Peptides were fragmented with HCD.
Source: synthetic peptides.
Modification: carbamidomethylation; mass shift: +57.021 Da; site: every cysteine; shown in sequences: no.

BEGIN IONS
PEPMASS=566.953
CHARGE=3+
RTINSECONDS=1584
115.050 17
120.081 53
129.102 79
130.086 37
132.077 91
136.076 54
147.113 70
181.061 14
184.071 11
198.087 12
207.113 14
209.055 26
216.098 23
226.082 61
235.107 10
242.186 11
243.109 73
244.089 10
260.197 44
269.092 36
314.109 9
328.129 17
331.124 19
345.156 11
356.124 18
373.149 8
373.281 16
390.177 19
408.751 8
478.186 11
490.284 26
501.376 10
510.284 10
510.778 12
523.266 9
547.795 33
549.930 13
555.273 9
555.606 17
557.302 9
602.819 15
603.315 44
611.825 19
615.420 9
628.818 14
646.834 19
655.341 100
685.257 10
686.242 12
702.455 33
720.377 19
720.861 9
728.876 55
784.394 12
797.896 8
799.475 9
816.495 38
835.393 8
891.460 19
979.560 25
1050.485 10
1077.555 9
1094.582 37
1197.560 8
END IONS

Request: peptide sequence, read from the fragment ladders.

The precursor m/z of 566.953 at charge 3+ translates to a neutral mass of 1697.837 Da.

For the y series, read from the C-terminus and start from water plus a proton (19.018):
y1 147.113: +128.095 = K
y2 260.197: +113.084 = L/I
y3 373.281: +113.084 = L/I
y4 501.376: +128.095 = K
y5 615.420: +114.044 = N
y6 702.455: +87.035 = S
y7 816.495: +114.040 = N
y8 979.560: +163.065 = Y
y9 1094.582: +115.022 = D
Taking the last y ion from MH+ leaves 604.26 = a gap, not read here

b series, N-terminal end first, starting from the mass of a proton (1.007):
b2 243.109: +242.102 = perhaps N + Q (order unknown)
b3 390.177: +147.068 = F

Across the two ladders, b 390.177 to the complement of y 1094.582: 215.09 = perhaps N + T, or Q + S (order unknown)

What the steps support is [242.102]F[215.09]DYNSNKLLK; they leave the rest open. Each L may be isoleucine.

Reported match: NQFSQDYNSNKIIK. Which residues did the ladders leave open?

- NQ: calculated 242.102, observed 242.102
- SQ: calculated 215.091, observed 215.09
The peptide's calculated mass is 1697.837 Da.

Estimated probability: 99%
Explained peaks: 120.081 immonium F, 129.102 y1-H2O+, 130.086 y1-NH3+, 136.076 immonium Y, 147.113 y1+, 198.087 SQ-H2O internal, 207.113 FS-CO internal, 216.098 SQ internal, 226.082 b2-NH3+, 235.107 FS internal, 242.186 y2-H2O+, 243.109 b2+, 260.197 y2+, 331.124 SQD internal, 373.149 b3-NH3+, 373.281 y3+, 390.177 b3+, 408.751 y7++, 490.284 y8++, 501.376 y4+, 547.795 y9++, 602.819 y10-H2O++, 603.315 y10-NH3++, 611.825 y10++, 615.420 y5+, 646.834 y11-NH3++, 655.341 y11++, 702.455 y6+, 728.876 y12++, 784.394 y13-NH3++, 799.475 y7-NH3+, 816.495 y7+, 979.560 y8+, 1077.555 y9-NH3+, 1094.582 y9+